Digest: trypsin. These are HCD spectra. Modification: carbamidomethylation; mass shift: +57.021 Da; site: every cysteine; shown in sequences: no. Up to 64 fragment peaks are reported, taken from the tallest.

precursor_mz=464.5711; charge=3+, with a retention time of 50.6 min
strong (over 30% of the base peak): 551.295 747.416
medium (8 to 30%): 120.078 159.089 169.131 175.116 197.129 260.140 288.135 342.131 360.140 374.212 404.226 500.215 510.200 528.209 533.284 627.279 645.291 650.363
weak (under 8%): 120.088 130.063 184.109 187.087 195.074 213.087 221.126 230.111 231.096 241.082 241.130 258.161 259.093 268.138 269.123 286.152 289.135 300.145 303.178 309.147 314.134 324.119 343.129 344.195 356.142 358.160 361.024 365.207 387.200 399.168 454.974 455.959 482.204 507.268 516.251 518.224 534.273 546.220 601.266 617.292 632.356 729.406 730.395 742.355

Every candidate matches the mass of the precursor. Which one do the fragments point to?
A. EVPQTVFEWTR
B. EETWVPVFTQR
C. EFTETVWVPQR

B, sequence EETWVPVFTQR. b and y ions with a match: 1 for A, 11 for B and 2 for C.

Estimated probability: 99%
Peak identities: y1 at 175.116 | internal-VP at 197.129 | a2 at 231.096 | b2-H2O at 241.082 | b2 at 259.093 | internal-TW-CO at 260.140 | y2-NH3 at 286.152 | internal-TW at 288.135 | y2 at 303.178 | b3-H2O at 342.131 | internal-PVF at 344.195 | b3 at 360.140 | y6-H2O++ at 365.207 | y6++ at 374.212 | y3-NH3 at 387.200 | y3 at 404.226 | a4 at 518.224 | b4-H2O at 528.209 | y4-H2O at 533.284 | y4-NH3 at 534.273 | b4 at 546.220 | y4 at 551.295 | a5 at 617.292 | b5-H2O at 627.279 | y5-H2O at 632.356 | b5 at 645.291 | y5 at 650.363 | y6-H2O at 729.406 | y6-NH3 at 730.395 | y6 at 747.416